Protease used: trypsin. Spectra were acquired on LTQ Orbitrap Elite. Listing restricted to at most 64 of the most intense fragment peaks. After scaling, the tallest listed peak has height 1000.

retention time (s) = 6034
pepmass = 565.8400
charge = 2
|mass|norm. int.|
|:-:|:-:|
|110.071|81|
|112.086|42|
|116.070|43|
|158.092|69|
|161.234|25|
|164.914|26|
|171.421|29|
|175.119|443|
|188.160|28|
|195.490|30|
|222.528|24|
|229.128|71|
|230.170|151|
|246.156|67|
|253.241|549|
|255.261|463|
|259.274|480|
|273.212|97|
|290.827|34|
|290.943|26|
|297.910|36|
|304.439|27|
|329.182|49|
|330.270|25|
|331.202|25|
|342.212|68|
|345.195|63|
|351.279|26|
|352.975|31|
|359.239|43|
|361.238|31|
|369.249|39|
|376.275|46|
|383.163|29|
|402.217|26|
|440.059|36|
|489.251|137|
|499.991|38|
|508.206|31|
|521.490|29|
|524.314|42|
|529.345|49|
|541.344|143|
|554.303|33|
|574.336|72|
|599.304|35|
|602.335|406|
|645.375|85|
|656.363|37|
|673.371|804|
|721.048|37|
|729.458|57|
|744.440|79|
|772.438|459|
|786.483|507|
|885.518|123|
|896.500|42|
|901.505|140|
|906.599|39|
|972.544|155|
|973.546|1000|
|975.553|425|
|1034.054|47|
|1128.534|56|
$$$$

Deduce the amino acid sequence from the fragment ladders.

The precursor, m/z 565.8400 with charge state 2+, has neutral mass 1129.665 Da.

Beginning at water plus a proton (19.018), read the y ions from the C-terminus:
y1 175.119: +156.101 = R
y2 246.156: +71.037 = A
y3 359.239: +113.083 = L/I
y5 529.345: +170.106 = a gap, perhaps A + V, or G + L/I
y7 729.458: +200.113 = a gap, perhaps L/I + S, or T + V
y8 786.483: +57.025 = G
Remaining mass between the last y ion and MH+: 344.19 = D with the terminal +229.16

b ions, from the N-terminus, starting at a proton (1.007):
b1 345.195: +344.188 = D with the terminal +229.16
b2 402.217: +57.022 = G
b3 489.251: +87.034 = S
b4 602.335: +113.084 = L/I
b5 673.371: +71.036 = A
b6 772.438: +99.067 = V
b7 885.518: +113.080 = L/I
From the last b ion to the whole peptide (MH+, less water): 227.14 = a gap, perhaps A + R, or L/I + N, or Q + V

Matched peptide: (tmt)-DGSLAVLAR. Calculated mass: 1129.666 Da. The masses do not tell L from I, so that choice is not read from the ladders.

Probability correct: 99%
Interpreted peaks: 112.09 -> imm(R-NH3) | 158.09 -> y1-NH3 | 175.12 -> y1 | 229.13 -> y2-NH3 | 230.17 -> cleaved tag | 246.16 -> y2 | 329.18 -> int. GSLA | 342.21 -> y3-NH3 | 345.20 -> b1 | 359.24 -> y3 | 402.22 -> b2 | 489.25 -> b3 | 529.35 -> y5 | 574.34 -> a4 | 602.34 -> b4 | 645.38 -> a5 | 673.37 -> b5 | 729.46 -> y7 | 744.44 -> a6 | 772.44 -> b6 | 786.48 -> y8 | 885.52 -> b7